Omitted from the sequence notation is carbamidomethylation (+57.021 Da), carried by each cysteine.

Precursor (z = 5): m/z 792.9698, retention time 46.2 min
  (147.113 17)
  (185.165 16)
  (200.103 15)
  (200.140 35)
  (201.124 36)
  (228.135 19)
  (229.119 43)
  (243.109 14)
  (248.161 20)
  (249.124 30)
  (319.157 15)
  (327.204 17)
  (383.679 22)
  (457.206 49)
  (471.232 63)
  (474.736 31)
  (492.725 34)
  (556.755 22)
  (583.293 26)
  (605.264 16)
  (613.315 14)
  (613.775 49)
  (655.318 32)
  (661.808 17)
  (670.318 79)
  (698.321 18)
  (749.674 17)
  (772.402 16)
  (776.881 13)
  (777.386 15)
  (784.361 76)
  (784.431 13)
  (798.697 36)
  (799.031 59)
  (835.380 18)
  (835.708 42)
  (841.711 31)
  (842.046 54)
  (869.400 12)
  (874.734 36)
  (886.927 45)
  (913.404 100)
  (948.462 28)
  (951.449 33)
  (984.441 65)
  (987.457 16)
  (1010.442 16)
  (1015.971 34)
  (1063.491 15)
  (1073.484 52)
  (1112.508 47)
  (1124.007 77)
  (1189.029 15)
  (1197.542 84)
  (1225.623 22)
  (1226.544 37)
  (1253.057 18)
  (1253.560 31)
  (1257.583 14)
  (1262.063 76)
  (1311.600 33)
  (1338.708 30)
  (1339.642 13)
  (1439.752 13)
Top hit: ARENPSEEAQNLVEFTDEEGYGRYLDLHDCYLK (highly likely, 90%)
Modified residues: only the fixed ones | Theoretical neutral mass: 3959.7908 Da | Share of listed intensity explained: 88% | Bond coverage: 23 of 32 | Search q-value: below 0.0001 | Stretches of unproven order: A1-N4, P5-S6, G20-Y21, G22-R23, Y24-L25, C30-L32
Fragment ions:
147.113: y1
200.103: int(AQ)
200.140: int(NL-CO)
201.124: int(VE-CO)
228.135: int(NL)
229.119: int(VE)
243.109: int(QN)
249.124: int(FT)
319.157: b6-H2O 2+
327.204: int(NLV)
383.679: b7-H2O 2+
457.206: b8 2+
471.232: b4
474.736: y7 2+
492.725: b9 2+
556.755: b10 2+
583.293: y4
605.264: b11-NH3 2+
613.775: b11 2+
655.318: b6
661.808: b12-NH3 2+
670.318: b12 2+
698.321: y5
749.674: y18 3+
776.881: y12 2+
777.386: y12 2+ isotope
784.361: b7
798.697: y19 3+
799.031: y19 3+ isotope
835.380: y6
841.711: y20 3+
842.046: y20 3+ isotope
874.734: b23 3+
886.927: y14 2+
913.404: b8
948.462: y7
951.449: y15 2+
984.441: b9
1015.971: y16 2+
1063.491: y8
1073.484: y17 2+
1112.508: b10
1124.007: y18 2+
1189.029: y19-NH3 2+
1197.542: y19 2+
1226.544: b11
1253.057: y20-H2O 2+
1253.560: y20-NH3 2+
1262.063: y20 2+
1311.600: b23 2+

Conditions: Species listed for the study: Homo sapiens and Mus musculus. The study asks how the dioxygenase JMJD5 acts on its targets and identifies arginine hydroxylation of ISY1, which then inhibits PRMT6. These runs analyse ISY1 in the presence of wild-type or catalytically dead JMJD5, in triplicate, presumably to detect the JMJD5-dependent hydroxylation. The sample: genotype: JMJD5 wild type. Protease: trypsin. Instrument: Orbitrap Fusion Lumos; fragmentation: HCD.